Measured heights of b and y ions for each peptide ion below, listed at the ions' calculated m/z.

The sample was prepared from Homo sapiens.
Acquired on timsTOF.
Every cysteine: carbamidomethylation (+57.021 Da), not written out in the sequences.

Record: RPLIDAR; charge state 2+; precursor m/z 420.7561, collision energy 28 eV
246.156|999 "y2"
361.183|708 "y3"
367.245|541 "b3"
474.267|302 "y4"
480.329|708 "b4"
587.351|219 "y5"
666.393|916 "b6"
684.404|323 "y6"

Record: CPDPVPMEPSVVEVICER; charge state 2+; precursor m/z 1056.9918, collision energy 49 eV
373.118|999 "b3"
464.192|602 "y3"
470.170|855 "b4"
569.239|939 "b5"
577.276|120 "y4"
676.345|626 "y5"
797.332|963 "b7"
805.387|951 "y6"
926.375|493 "b8"
1187.609|626 "y10"

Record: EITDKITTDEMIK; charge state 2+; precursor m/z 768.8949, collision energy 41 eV
344.182|394 "b3"
391.237|848 "y3"
520.280|686 "y4"
587.304|504 "b5"
635.307|726 "y5"
700.388|383 "b6"
736.355|827 "y6"
801.435|394 "b7"
837.402|999 "y7"
950.486|868 "y8"
1017.510|626 "b9"
1078.581|605 "y9"
1146.552|454 "b10"
1193.608|404 "y10"
1277.593|959 "b11"
1294.656|394 "y11"

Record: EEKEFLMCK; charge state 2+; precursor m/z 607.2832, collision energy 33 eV
307.143|999 "y2"
438.184|864 "y3"
551.268|586 "y4"
663.298|300 "b5"
698.336|541 "y5"
776.383|68 "b6"
827.379|526 "y6"
955.474|143 "y7"
1067.454|293 "b8"

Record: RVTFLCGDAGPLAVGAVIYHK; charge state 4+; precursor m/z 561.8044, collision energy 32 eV
284.172|638 "y2"
504.293|999 "b4"
539.261|761 "b10++"
560.319|856 "y4"
617.377|638 "b5"
777.408|514 "b6"
787.446|438 "y7"
814.417|742 "y16++"
886.515|400 "y8"
957.552|181 "y9"
1077.515|124 "b10"

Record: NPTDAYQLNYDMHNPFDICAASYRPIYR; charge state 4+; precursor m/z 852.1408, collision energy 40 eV
212.103|901 "b2"
313.151|535 "b3"
428.178|446 "b4"
499.215|830 "b5"
548.319|785 "y4"
662.278|999 "b6"
685.356|830 "y11++"
704.420|731 "y5"
742.869|392 "y12++"
782.330|428 "b13++"
790.337|722 "b7"
839.352|473 "b14++"
864.930|972 "y14++"
903.421|357 "b8"
921.951|482 "y15++"
954.516|526 "y7"
990.481|428 "y16++"
1017.464|312 "b9"
1056.001|294 "y17++"
1113.515|660 "y18++"
1252.068|89 "y20++"
1256.620|277 "y10"

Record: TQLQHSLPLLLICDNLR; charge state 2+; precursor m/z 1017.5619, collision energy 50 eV
343.198|296 "b3"
402.246|999 "y3"
471.256|154 "b4"
517.273|456 "y4"
677.304|469 "y5"
695.347|302 "b6"
790.388|450 "y6"
808.431|247 "b7"
903.472|512 "y7"
1018.568|493 "b9"
1226.693|160 "y10"
1426.809|321 "y12"